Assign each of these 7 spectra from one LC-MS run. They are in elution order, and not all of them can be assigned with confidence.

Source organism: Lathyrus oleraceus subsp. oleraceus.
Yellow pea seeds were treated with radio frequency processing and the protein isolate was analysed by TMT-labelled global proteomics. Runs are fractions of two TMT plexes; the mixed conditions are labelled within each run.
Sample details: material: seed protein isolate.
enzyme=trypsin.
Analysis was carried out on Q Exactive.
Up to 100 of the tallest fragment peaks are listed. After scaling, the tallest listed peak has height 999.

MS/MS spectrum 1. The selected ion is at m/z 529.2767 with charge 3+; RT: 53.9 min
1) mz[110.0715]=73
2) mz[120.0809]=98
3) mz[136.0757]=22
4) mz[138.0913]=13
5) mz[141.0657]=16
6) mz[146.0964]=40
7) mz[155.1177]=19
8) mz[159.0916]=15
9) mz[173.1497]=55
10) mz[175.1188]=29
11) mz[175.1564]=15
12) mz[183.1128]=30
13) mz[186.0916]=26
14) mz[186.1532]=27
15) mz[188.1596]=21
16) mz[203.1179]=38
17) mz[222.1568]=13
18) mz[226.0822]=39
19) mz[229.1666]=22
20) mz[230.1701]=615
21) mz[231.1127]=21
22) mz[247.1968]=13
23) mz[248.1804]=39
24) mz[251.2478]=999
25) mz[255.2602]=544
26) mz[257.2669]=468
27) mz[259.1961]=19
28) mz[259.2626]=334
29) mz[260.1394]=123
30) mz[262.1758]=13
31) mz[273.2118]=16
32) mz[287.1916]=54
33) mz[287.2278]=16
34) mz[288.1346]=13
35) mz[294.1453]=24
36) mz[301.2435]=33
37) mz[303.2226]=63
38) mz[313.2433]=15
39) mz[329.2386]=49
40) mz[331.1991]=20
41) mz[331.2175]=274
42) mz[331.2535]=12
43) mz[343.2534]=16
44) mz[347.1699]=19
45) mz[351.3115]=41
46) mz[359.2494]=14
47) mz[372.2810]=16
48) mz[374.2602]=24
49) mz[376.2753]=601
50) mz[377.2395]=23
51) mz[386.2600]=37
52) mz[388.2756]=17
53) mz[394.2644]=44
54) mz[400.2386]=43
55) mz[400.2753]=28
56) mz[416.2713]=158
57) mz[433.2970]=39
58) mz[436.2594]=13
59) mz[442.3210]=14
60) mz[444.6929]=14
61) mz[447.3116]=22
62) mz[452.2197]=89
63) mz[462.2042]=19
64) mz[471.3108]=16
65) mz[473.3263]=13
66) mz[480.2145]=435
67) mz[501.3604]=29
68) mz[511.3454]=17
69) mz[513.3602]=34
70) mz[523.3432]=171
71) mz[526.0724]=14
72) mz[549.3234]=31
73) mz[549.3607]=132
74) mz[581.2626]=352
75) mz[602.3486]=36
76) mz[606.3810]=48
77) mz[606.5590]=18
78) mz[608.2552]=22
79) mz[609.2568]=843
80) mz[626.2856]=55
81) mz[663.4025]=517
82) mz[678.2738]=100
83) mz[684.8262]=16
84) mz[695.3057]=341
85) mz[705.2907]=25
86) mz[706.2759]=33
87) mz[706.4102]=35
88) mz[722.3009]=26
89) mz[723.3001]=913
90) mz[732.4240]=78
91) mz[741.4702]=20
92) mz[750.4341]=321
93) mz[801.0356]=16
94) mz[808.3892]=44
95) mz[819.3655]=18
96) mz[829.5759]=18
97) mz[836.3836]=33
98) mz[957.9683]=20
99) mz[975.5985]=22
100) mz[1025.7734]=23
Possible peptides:
- [+229.1629]-TC[+45.9877]ENLSGT[-18.0106]FK[+229.1629] (confidence 0.40)
Observed mass: 1584.808 Da
Assigned peaks: 120.0809 -> imm F, 141.0657 -> GT[-18.0106] internal, 203.1179 -> T[-18.0106]F-CO internal, 230.1701 -> cleaved tag, 231.1127 -> T[-18.0106]F internal, 262.1758 -> y2++, 288.1346 -> GT[-18.0106]F internal, 303.2226 -> a1, 331.2175 -> b1, 359.2494 -> y1-NH3, 376.2753 -> y1, 452.2197 -> a2, 462.2042 -> b2-H2O, 480.2145 -> b2, 523.3432 -> y2, 581.2626 -> a3, 606.3810 -> y3, 609.2568 -> b3, 663.4025 -> y4, 695.3057 -> a4, 705.2907 -> b4-H2O, 706.2759 -> b4-NH3, 723.3001 -> b4, 732.4240 -> y5-H2O, 750.4341 -> y5, 808.3892 -> a5, 836.3836 -> b5

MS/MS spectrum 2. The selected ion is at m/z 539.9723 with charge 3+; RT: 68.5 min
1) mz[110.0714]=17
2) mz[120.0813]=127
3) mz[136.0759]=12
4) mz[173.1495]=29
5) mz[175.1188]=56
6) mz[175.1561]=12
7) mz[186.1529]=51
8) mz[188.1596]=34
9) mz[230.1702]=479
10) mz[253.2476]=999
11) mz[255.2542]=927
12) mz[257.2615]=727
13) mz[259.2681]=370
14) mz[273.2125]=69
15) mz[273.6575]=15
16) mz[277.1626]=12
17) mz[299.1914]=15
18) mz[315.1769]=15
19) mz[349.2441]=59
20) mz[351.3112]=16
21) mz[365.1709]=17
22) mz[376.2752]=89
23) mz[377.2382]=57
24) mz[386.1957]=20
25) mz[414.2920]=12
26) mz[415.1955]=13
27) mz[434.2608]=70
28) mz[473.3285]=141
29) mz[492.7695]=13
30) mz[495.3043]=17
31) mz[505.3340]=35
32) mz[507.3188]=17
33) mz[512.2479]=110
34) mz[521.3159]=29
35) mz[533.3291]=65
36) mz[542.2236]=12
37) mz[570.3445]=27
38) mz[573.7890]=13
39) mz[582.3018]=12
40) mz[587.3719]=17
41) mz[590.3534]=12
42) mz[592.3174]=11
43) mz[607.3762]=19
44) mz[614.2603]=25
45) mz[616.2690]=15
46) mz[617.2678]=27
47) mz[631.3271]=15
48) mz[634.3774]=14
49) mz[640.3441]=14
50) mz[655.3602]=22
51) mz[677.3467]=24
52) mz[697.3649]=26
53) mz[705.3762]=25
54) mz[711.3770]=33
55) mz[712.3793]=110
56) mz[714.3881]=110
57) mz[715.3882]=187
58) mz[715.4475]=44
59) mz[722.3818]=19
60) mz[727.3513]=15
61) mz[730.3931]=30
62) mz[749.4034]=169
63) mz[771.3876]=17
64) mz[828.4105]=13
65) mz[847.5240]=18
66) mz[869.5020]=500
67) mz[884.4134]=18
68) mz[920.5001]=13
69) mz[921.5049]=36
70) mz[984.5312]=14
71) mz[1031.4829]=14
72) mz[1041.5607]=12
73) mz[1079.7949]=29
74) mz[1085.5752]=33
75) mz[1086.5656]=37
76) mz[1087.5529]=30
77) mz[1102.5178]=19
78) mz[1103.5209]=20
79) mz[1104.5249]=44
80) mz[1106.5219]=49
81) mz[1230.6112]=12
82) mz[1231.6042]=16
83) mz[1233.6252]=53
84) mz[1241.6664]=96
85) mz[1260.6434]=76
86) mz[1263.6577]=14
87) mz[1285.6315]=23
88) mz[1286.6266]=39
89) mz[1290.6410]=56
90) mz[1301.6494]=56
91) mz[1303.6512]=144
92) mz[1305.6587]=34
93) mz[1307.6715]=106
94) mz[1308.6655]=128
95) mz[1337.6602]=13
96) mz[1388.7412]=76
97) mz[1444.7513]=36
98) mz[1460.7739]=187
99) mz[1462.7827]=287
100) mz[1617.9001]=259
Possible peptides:
- (+229.16)-FGVTDFINPK(+229.16) plus a sodium ion in place of a proton (+21.982 Da), site not determined (confidence 0.40)
Observed mass: 1616.895 Da
Assigned peaks: 120.0813 -> imm F, 230.1702 -> cleaved tag, 349.2441 -> a1, 376.2752 -> y1, 377.2382 -> b1, 434.2608 -> b2, 473.3285 -> y2, 492.7695 -> y6++, 505.3340 -> a3, 533.3291 -> b3, 570.3445 -> y3-NH3, 587.3719 -> y3, 634.3774 -> b4, 771.3876 -> b5, 847.5240 -> y5, 984.5312 -> y6, 1085.5752 -> y7, 1241.6664 -> y9, 1617.9001 -> precursor

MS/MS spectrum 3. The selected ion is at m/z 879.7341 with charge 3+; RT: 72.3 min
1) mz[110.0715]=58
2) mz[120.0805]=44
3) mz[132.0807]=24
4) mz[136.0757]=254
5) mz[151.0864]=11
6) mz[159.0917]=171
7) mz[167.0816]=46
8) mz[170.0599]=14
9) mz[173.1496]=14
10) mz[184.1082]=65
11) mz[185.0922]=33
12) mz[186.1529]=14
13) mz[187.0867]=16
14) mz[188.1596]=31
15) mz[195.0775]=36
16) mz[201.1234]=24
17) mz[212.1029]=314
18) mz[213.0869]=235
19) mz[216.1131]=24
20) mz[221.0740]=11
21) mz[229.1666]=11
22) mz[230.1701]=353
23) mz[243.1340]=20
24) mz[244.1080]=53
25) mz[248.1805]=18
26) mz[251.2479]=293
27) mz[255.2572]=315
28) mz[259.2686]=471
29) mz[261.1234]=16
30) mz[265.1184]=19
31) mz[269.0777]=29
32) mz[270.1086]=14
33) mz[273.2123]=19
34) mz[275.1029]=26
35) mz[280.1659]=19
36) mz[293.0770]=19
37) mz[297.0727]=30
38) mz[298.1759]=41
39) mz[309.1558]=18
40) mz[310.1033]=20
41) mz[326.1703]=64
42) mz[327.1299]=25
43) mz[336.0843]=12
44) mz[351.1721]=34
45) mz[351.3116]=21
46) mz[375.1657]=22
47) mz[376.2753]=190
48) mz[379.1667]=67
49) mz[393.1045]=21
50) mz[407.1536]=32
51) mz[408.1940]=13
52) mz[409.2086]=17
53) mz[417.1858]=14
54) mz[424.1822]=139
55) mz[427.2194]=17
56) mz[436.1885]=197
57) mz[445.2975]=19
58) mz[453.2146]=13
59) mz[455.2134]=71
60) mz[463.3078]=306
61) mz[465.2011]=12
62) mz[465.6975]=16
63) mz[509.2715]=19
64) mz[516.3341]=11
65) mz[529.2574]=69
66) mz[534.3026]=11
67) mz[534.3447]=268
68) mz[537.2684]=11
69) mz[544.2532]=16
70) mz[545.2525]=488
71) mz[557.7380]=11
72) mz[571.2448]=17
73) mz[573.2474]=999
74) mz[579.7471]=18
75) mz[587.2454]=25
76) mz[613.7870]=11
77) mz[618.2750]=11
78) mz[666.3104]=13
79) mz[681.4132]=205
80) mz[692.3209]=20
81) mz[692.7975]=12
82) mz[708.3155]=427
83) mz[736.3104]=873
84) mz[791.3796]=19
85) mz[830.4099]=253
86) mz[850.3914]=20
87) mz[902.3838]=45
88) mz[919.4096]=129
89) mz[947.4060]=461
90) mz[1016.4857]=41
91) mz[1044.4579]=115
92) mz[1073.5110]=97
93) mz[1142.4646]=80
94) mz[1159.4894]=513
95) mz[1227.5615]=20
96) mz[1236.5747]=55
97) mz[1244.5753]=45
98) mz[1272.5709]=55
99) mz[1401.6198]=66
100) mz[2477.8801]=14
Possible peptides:
- [+229.1629]-C[+45.9877]GHYPNPDIEYGWC[+45.9877]FASK[+229.1629] (confidence 0.90)
Observed mass: 2636.180 Da
Assigned peaks: 110.0715 -> imm H, 120.0805 -> imm F, 136.0757 -> imm Y, 159.0917 -> imm W, 184.1082 -> PN-CO internal, 185.0922 -> PD-CO internal, 212.1029 -> PN internal, 213.0869 -> PD internal, 216.1131 -> GW-CO internal, 230.1701 -> cleaved tag, 243.1340 -> IE internal, 244.1080 -> GW internal, 261.1234 -> YP internal, 269.0777 -> C[+45.9877]F-CO internal, 297.0727 -> C[+45.9877]F internal, 309.1558 -> PNP internal, 326.1703 -> PDI internal, 327.1299 -> NPD internal, 336.0843 -> WC[+45.9877] internal, 351.1721 -> a1, 375.1657 -> YPN internal, 376.2753 -> y1, 379.1667 -> b1, 393.1045 -> GWC[+45.9877] internal, 408.1940 -> a2, 417.1858 -> b5++, 424.1822 -> PNPD internal, 436.1885 -> b2, 445.2975 -> y2-H2O, 455.2134 -> PDIE internal, 463.3078 -> y2, 465.2011 -> b6-H2O++, 465.6975 -> b6-NH3++, 516.3341 -> y3-H2O, 534.3447 -> y3, 537.2684 -> PNPDI internal, 545.2525 -> a3, 571.2448 -> b8-H2O++, 573.2474 -> b3, 618.2750 -> PDIEY internal, 666.3104 -> PNPDIE internal, 681.4132 -> y4, 692.7975 -> b10-NH3++, 708.3155 -> a4, 736.3104 -> b4, 830.4099 -> y5, 919.4096 -> a6, 947.4060 -> b6, 1016.4857 -> y6, 1044.4579 -> b7, 1073.5110 -> y7, 1142.4646 -> b8-NH3, 1159.4894 -> b8, 1236.5747 -> y8, 1244.5753 -> a9, 1272.5709 -> b9, 1401.6198 -> b10

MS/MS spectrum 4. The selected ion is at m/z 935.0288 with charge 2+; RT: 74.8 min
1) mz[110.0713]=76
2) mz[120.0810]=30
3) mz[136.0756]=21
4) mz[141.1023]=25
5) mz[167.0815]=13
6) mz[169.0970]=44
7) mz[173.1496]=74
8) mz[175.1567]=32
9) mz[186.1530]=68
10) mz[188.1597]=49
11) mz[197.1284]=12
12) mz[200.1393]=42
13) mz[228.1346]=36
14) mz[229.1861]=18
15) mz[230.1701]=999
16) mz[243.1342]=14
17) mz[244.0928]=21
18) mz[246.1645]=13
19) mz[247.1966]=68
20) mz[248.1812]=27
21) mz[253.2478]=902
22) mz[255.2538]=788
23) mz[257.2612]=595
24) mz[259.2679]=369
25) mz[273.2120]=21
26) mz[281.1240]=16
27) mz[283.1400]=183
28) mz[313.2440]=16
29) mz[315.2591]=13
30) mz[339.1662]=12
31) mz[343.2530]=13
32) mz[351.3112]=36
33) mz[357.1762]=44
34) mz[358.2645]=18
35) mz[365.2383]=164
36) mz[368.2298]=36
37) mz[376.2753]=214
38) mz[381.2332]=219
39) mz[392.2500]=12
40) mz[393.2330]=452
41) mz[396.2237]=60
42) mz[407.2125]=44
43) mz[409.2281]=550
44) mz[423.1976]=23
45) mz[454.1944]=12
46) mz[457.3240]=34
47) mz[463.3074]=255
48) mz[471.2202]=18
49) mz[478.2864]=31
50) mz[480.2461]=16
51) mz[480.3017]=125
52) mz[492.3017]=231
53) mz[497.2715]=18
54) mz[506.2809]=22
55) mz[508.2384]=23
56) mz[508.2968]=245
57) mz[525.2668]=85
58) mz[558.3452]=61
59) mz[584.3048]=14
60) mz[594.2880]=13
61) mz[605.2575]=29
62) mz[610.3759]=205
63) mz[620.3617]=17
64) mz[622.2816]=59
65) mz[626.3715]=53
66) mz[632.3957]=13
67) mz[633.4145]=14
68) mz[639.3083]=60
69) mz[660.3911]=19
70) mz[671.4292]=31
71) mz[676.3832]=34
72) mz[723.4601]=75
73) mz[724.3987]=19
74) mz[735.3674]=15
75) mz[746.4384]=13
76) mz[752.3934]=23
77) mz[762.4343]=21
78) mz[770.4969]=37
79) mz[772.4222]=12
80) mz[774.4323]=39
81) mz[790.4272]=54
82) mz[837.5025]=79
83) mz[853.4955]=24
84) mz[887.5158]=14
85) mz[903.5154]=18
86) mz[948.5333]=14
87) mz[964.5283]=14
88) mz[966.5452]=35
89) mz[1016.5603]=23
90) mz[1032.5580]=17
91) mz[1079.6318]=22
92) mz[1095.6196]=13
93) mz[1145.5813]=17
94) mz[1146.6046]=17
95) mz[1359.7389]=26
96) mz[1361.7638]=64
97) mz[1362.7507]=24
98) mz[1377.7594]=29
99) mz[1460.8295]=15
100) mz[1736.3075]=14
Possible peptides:
- (+229.16)-YVP(+15.99)ANLENIFSK(+229.16) (confidence 0.60)
Observed mass: 1868.043 Da
Assigned peaks: 120.0810 -> imm F, 136.0756 -> imm Y, 230.1701 -> cleaved tag, 339.1662 -> NLE-H2O internal, 357.1762 -> NLE internal, 358.2645 -> y1-H2O, 365.2383 -> a1, 376.2753 -> y1, 393.2330 -> b1, 463.3074 -> y2, 471.2202 -> NLEN internal, 492.3017 -> b2, 610.3759 -> y3, 676.3832 -> b4, 723.4601 -> y4, 762.4343 -> a5, 772.4222 -> b5-H2O, 790.4272 -> b5, 837.5025 -> y5, 903.5154 -> b6, 948.5333 -> y6-H2O, 966.5452 -> y6, 1032.5580 -> b7, 1079.6318 -> y7, 1146.6046 -> b8, 1359.7389 -> y10-H2O, 1377.7594 -> y10

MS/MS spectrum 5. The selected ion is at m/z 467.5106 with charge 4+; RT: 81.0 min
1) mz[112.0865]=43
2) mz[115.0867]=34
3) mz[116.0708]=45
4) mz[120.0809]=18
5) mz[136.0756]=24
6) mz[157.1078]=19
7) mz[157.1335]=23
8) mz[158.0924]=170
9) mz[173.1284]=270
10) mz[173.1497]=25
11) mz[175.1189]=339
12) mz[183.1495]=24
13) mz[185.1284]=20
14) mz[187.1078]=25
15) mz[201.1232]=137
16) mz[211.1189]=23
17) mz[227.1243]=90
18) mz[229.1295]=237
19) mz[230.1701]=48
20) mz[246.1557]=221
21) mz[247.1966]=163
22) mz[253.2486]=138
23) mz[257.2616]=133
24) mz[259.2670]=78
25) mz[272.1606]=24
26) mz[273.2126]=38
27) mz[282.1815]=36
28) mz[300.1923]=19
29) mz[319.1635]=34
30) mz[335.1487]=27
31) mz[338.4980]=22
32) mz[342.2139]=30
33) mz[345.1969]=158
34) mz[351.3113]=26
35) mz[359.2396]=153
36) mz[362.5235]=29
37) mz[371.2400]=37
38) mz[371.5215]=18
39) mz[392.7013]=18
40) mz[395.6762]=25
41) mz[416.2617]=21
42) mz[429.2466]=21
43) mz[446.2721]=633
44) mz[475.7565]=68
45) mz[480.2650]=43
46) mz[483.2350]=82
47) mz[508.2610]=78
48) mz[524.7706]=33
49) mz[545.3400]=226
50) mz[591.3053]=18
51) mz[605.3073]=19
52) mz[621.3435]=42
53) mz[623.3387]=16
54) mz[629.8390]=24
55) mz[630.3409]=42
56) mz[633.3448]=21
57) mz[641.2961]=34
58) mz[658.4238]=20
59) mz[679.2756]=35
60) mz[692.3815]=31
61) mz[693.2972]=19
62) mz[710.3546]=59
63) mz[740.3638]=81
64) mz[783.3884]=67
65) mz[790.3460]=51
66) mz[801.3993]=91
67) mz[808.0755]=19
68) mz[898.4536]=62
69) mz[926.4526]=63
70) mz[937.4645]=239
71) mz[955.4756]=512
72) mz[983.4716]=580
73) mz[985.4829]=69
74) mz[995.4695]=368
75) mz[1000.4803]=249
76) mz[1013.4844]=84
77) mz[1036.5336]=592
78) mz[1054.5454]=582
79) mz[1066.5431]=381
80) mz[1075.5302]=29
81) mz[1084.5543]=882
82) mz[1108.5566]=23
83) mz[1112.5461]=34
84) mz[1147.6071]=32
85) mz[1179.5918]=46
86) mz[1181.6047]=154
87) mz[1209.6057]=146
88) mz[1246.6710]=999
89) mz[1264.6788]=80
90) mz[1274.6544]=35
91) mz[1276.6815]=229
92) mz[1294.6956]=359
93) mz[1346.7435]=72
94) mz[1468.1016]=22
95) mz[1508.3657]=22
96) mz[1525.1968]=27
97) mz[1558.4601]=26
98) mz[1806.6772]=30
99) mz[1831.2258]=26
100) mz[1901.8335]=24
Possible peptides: no reliable match
Observed mass: 1866.013 Da

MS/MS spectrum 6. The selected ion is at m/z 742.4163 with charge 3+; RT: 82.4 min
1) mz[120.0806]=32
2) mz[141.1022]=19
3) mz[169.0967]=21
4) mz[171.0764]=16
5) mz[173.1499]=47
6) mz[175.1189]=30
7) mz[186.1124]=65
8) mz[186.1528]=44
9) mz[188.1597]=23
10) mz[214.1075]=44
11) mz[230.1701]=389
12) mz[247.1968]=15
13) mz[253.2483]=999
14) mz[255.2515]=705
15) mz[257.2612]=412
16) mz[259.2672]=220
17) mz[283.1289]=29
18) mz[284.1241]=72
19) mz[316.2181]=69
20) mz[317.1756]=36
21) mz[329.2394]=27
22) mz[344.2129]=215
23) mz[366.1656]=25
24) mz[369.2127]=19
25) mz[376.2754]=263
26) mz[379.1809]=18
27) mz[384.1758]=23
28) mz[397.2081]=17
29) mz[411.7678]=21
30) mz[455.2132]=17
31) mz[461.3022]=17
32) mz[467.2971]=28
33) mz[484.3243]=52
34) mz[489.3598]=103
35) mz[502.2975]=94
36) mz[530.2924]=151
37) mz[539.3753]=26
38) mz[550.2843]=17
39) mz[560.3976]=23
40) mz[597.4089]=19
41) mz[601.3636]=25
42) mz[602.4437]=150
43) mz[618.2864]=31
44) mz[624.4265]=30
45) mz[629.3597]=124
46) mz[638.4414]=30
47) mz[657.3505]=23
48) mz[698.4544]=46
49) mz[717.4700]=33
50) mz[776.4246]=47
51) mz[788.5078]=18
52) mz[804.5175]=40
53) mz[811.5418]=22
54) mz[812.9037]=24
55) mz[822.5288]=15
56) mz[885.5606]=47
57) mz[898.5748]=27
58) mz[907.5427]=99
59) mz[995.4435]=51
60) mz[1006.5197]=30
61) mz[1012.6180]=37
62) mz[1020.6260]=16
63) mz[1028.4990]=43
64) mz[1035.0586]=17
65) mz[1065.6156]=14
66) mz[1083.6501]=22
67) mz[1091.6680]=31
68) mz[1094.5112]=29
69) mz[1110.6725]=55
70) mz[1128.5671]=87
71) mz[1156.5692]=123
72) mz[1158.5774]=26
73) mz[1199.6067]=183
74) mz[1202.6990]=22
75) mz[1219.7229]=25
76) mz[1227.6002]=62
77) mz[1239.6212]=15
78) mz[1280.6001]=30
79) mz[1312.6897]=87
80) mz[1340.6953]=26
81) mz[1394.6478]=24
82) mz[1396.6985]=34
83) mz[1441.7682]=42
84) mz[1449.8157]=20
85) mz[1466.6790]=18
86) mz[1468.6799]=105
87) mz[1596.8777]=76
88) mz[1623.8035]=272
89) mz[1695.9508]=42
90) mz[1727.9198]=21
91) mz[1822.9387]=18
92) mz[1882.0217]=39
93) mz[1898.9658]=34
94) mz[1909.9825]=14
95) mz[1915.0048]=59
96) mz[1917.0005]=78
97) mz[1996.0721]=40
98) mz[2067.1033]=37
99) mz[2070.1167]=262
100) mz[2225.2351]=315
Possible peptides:
- (+229.16)-NWVFTEQALPADLIK(+229.16) plus a sodium ion in place of a proton (+21.982 Da), site not determined (confidence 0.90)
Observed mass: 2224.227 Da
Assigned peaks: 120.0806 -> imm F, 230.1701 -> cleaved tag, 284.1241 -> PAD internal, 316.2181 -> a1, 344.2129 -> b1, 376.2754 -> y1, 397.2081 -> LPAD internal, 489.3598 -> y2, 502.2975 -> a2, 530.2924 -> b2, 601.3636 -> a3, 602.4437 -> y3, 629.3597 -> b3, 717.4700 -> y4, 776.4246 -> b4, 788.5078 -> y5, 885.5606 -> y6, 1028.4990 -> b6, 1128.5671 -> a7, 1156.5692 -> b7, 1199.6067 -> a8, 1227.6002 -> b8, 1449.8157 -> y11, 1596.8777 -> y12, 1623.8035 -> b12, 1695.9508 -> y13, 1882.0217 -> y14, 2225.2351 -> precursor

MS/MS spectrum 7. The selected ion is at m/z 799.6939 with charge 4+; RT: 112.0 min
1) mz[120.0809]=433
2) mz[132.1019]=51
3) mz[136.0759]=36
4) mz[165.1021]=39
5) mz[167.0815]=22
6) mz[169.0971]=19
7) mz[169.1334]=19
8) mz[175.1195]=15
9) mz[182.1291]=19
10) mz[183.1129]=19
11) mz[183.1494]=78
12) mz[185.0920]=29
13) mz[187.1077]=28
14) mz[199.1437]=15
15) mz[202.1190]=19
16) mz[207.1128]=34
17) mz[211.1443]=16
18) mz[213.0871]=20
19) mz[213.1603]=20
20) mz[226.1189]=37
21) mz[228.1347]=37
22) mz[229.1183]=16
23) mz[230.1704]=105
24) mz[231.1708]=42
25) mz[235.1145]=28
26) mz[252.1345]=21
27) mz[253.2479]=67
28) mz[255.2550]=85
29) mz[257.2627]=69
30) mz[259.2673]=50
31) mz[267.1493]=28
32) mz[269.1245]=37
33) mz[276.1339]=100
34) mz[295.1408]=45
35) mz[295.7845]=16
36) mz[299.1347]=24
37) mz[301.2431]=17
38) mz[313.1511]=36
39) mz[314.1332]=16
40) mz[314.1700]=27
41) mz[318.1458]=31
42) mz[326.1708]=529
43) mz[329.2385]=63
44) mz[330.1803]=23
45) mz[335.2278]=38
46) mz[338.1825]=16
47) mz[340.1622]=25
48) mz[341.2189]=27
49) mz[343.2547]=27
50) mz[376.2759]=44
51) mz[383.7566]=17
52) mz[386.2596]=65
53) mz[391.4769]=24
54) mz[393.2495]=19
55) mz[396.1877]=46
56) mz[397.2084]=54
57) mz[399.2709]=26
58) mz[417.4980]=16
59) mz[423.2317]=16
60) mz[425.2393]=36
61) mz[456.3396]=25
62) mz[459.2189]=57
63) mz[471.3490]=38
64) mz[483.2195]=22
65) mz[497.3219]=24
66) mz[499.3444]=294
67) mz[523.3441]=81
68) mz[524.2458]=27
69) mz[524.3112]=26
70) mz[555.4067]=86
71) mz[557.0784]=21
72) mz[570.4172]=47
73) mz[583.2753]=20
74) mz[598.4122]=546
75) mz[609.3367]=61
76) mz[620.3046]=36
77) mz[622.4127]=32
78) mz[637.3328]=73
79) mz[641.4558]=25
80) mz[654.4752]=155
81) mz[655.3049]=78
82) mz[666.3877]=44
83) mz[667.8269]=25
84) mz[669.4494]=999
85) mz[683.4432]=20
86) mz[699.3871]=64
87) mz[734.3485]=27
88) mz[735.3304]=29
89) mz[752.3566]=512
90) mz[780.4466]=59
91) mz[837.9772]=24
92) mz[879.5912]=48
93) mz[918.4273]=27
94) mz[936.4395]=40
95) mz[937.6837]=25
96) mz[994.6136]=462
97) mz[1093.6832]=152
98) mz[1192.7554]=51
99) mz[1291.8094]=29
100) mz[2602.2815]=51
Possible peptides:
- (+229.16)-VGLVAPIDVVVPPGNTGLDPSQTSFFQVL (confidence 0.90)
PTMs: a TMT 6/10/11-plex tag on the N-terminus; Molecular formula: C145[13C]4H236N33[15N]O43; Share of listed intensity explained: 64%; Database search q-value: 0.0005; Observed mass: 3194.746 Da
Assigned peaks: 120.0809 -> imm F, 132.1019 -> y1, 167.0815 -> PS-H2O internal, 169.0971 -> AP internal, 183.1494 -> PI-CO internal, 185.0920 -> PS internal, 199.1437 -> VV internal, 211.1443 -> PI internal, 213.0871 -> DP internal, 213.1603 -> y2-H2O, 228.1347 -> QV internal, 229.1183 -> ID internal, 230.1704 -> cleaved tag, 231.1708 -> y2, 252.1345 -> PPG internal, 269.1245 -> PGN internal, 276.1339 -> FQ internal, 295.1408 -> PSQ-H2O internal, 301.2431 -> a1, 313.1511 -> PSQ internal, 314.1700 -> DVV internal, 326.1708 -> PID internal, 329.2385 -> b1, 341.2189 -> y3-H2O, 386.2596 -> b2, 393.2495 -> VVPP internal, 397.2084 -> APID internal, 425.2393 -> PIDV internal, 471.3490 -> a3, 499.3444 -> b3, 524.2458 -> PPGNTG internal, 524.3112 -> PIDVV internal, 570.4172 -> a4, 598.4122 -> b4, 641.4558 -> a5, 669.4494 -> b5, 879.5912 -> b7, 994.6136 -> b8, 1093.6832 -> b9, 1192.7554 -> b10, 1291.8094 -> b11